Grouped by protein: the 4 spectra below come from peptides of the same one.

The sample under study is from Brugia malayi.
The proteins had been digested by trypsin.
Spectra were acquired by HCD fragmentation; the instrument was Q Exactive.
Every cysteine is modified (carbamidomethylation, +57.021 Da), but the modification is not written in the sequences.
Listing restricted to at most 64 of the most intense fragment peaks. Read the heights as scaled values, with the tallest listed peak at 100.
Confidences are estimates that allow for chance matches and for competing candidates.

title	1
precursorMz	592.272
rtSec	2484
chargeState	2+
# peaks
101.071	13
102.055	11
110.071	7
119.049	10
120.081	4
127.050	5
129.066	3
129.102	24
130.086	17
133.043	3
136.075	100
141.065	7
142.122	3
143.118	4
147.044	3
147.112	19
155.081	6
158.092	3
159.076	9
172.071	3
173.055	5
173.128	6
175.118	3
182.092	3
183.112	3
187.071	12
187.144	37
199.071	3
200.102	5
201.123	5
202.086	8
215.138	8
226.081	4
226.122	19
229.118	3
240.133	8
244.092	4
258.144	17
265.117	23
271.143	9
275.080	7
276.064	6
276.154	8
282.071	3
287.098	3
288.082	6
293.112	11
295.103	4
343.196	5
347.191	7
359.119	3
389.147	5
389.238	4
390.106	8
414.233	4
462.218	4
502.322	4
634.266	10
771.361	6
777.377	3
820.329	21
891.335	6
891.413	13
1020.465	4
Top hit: YENCDLLEK, 90%
Assigned peaks: 147.112 is y1, 276.154 is y2, 389.238 is y3, 502.322 is y4, 777.377 is y6, 891.413 is y7, 1020.465 is y8, 293.112 is b2, 129.102 is y1-H2O, 130.086 is y1-NH3, 258.144 is y2-H2O, 389.147 is b3-H2O, 265.117 is a2, 390.106 is int. NCD, 102.055 is Imm-E, 133.043 is Imm-C(cam), 136.075 is Imm-Y

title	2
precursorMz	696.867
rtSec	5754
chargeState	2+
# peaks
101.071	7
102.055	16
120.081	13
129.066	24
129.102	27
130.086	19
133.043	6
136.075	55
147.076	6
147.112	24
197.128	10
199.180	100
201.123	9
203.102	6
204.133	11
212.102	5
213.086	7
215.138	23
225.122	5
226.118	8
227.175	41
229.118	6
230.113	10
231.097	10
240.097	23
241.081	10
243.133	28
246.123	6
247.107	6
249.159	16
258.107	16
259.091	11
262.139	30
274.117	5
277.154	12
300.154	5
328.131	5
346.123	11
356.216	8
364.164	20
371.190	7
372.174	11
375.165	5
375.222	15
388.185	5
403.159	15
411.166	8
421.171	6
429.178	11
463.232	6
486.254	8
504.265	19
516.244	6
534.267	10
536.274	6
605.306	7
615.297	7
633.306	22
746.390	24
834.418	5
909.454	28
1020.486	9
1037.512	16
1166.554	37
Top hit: LLEQYLEELDK, 99%
Assigned peaks: 147.112 is y1, 262.139 is y2, 375.222 is y3, 504.265 is y4, 633.306 is y5, 746.390 is y6, 909.454 is y7, 1037.512 is y8, 1166.554 is y9, 227.175 is b2, 356.216 is b3, 129.102 is y1-H2O, 130.086 is y1-NH3, 486.254 is y4-H2O, 615.297 is y5-H2O, 1020.486 is y8-NH3, 199.180 is a2, 201.123 is int. LD-CO, 215.138 is int. LE-CO, 225.122 is int. LE-H2O, 229.118 is int. LD, 230.113 is int. EQ-CO, 231.097 is int. EE-CO, 240.097 is int. EQ-H2O, 241.081 is int. EE-H2O, 243.133 is int. LE, 249.159 is int. YL-CO, 258.107 is int. EQ, 259.091 is int. EE, 277.154 is int. YL, 371.190 is int. LEQ, 372.174 is int. LEE, 403.159 is int. EQY-H2O, 421.171 is int. EQY, 101.071 is Imm-Q, 102.055 is Imm-E, 136.075 is Imm-Y

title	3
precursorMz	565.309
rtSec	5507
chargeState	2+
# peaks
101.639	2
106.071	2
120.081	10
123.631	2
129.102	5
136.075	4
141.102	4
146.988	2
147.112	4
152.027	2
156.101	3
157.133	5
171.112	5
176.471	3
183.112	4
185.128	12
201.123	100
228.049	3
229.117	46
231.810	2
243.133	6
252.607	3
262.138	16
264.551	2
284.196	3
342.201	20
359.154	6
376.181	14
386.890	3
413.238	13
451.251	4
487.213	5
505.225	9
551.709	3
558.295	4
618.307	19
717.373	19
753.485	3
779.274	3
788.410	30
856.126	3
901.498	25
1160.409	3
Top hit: DILAVLENDK, 99%
Assigned peaks: 147.112 is y1, 262.138 is y2, 376.181 is y3, 505.225 is y4, 618.307 is y5, 717.373 is y6, 788.410 is y7, 901.498 is y8, 451.251 is y8(2+), 229.117 is b2, 342.201 is b3, 413.238 is b4, 129.102 is y1-H2O, 359.154 is y3-NH3, 487.213 is y4-H2O, 201.123 is a2, 157.133 is int. LA-CO, 171.112 is int. AV, 185.128 is int. LA, 243.133 is int. LE, 284.196 is int. LAV

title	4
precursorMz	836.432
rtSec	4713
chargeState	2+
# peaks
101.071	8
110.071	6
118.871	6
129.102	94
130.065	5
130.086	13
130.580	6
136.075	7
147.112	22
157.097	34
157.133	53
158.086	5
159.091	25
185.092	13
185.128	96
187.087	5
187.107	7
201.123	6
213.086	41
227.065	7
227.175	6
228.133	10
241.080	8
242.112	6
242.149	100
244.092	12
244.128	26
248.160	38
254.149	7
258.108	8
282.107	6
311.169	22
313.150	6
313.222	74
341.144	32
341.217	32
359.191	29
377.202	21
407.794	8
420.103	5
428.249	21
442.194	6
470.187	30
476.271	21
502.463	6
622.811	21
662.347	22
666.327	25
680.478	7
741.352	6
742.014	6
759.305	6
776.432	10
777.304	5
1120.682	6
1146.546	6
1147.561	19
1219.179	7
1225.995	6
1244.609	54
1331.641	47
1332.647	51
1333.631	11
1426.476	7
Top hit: LAGVSPDQELWVETK, 99%
Assigned peaks: 147.112 is y1, 248.160 is y2, 377.202 is y3, 476.271 is y4, 662.347 is y5, 1147.561 is y9, 1244.609 is y10, 622.811 is y10(2+), 1331.641 is y11, 666.327 is y11(2+), 185.128 is b2, 242.149 is b3, 341.217 is b4, 428.249 is b5, 129.102 is y1-H2O, 130.086 is y1-NH3, 359.191 is y3-H2O, 157.133 is a2, 313.222 is a4, 157.097 is int. GV, 185.092 is int. SP, 187.107 is int. VS, 213.086 is int. PD, 228.133 is int. AGV, 244.092 is int. DQ, 244.128 is int. GVS, 258.108 is int. QE, 341.144 is int. PDQ, 470.187 is int. PDQE, 101.071 is Imm-Q, 159.091 is Imm-W, 1332.647 is y11 isotope

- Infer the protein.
  Bm7628 (Bm7628, A0A0I9R350).

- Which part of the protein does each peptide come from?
  LAGVSPDQELWVETK (313-327), YENCDLLEK (992-1000), DILAVLENDK (1107-1116), LLEQYLEELDK (1131-1141).

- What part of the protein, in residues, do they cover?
  They account for 45 of the protein's 1158 residues (4%).